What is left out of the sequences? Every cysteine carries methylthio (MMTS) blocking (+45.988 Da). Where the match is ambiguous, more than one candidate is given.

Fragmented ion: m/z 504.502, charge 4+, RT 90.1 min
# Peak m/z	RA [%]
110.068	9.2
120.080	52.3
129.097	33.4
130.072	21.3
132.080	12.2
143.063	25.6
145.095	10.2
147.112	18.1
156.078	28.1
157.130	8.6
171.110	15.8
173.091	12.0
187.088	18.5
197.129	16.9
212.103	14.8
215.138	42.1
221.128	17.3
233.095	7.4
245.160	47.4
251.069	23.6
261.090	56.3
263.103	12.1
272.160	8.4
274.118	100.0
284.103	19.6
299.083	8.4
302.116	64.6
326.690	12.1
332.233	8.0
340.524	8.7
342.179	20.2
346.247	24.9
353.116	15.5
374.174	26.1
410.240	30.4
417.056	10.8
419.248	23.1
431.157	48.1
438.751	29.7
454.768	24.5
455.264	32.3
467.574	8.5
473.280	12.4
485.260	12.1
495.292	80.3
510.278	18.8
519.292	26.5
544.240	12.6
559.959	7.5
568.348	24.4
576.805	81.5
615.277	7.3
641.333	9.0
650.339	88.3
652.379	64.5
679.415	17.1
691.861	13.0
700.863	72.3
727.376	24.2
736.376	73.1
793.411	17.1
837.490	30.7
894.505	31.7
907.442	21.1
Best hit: DWEIATFDEAGKPAHTVK - confident
Mods: none; Theoretical neutral mass: 2013.9796 Da; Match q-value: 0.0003
Peak labels: a2 at 274.118, y12^2 at 650.339, y11^2 at 576.805, y14^2 at 736.376, y13^2 at 700.863, b2 at 302.116, y6 at 652.379, imm. F at 120.080, b3 at 431.157, y8 at 837.490, y8-H2O^2 at 410.240, y10^2 at 519.292, y9^2 at 454.768, y14-H2O^2 at 727.376, y8^2 at 419.248, b2-H2O at 284.103, y10-H2O^2 at 510.278, y1 at 147.112, y13-H2O^2 at 691.861, b4 at 544.240, y6^2 at 326.690, FD internal at 263.103, AT internal at 173.091, y12-H2O^2 at 641.333, y13^3 at 467.574, b5 at 615.277

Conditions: The material is from Heligmosomoides polygyrus bakeri. Sample details: material: excretory-secretory products; time: L4 stage (6 days post infection). Cleavage enzyme: trypsin. Spectra were acquired on LTQ Orbitrap Elite.